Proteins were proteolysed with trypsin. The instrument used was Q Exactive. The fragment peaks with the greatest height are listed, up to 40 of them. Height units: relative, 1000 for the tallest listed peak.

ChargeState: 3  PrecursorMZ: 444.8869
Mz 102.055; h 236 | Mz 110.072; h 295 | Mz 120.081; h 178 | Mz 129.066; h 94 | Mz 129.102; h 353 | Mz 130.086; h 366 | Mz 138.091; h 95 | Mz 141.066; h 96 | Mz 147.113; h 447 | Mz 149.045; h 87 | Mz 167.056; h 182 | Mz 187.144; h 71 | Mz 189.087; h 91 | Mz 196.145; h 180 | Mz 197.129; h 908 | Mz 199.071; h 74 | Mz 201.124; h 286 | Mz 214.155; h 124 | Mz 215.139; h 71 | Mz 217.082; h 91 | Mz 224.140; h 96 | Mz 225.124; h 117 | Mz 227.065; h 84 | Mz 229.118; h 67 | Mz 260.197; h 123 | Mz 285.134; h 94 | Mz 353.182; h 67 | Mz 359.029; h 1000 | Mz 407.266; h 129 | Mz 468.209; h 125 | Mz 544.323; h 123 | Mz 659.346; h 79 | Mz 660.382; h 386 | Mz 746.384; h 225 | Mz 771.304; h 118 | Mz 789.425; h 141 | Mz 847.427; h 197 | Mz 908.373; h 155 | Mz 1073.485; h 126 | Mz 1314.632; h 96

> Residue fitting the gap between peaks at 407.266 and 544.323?
A gap of 137.057 fits histidine (H), residue mass 137.059.

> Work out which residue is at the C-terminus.
K (lysine).

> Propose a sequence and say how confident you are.
QLEDTSDHFLK
P(correct): 0.99

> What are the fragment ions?
102.055	Imm-E
110.072	Imm-H
120.081	Imm-F
129.102	y1-H2O
130.086	y1-NH3
147.113	y1
214.155	a2
224.140	b2-H2O
225.124	b2-NH3
260.197	y2
353.182	b3-H2O
407.266	y3
468.209	b4-H2O
544.323	y4
659.346	y5
746.384	y6
847.427	y7
908.373	b8-H2O
1073.485	y9-H2O

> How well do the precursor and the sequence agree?
Error +2.3 ppm vs. calculated m/z 444.8859.